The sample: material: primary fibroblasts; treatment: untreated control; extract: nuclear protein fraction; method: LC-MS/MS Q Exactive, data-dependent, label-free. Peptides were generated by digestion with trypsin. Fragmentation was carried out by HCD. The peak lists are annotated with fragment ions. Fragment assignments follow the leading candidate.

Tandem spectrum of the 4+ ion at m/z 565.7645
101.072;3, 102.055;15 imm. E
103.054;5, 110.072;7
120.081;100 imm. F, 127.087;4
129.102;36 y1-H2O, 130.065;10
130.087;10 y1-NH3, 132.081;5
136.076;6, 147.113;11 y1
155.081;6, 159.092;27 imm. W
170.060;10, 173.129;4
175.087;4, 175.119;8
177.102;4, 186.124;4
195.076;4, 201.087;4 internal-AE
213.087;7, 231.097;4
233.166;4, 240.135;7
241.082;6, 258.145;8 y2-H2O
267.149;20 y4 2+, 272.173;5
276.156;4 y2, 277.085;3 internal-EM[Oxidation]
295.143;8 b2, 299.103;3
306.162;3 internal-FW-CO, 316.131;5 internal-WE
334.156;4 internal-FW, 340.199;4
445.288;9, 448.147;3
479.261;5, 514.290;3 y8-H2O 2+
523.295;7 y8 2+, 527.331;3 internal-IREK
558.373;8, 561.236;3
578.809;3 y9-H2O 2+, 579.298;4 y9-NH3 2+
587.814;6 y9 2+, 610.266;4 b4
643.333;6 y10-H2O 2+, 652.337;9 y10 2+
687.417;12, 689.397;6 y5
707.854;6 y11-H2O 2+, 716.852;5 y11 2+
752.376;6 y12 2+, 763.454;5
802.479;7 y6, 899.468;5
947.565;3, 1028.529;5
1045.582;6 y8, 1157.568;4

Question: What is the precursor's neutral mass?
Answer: 2259.029 Da, found by subtracting 1.00728 from the m/z and multiplying the difference by 4.

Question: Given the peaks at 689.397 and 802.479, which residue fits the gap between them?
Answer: The gap amounts to 113.082; the matching residue is leucine or isoleucine (L/I) at residue mass 113.084.

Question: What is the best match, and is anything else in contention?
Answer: FFWEM[Oxidation]AEEEGWIREKEK
Match confidence: high, 99%
Close rivals: nothing close

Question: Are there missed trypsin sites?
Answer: 2 found, after R13 and K15.

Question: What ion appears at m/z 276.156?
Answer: m/z 276.156 represents y2, namely the last 2 residues (EK), charge 1+.

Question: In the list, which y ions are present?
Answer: y1, y2, y4, y5, y6, y8, y9, y10, y11 and y12.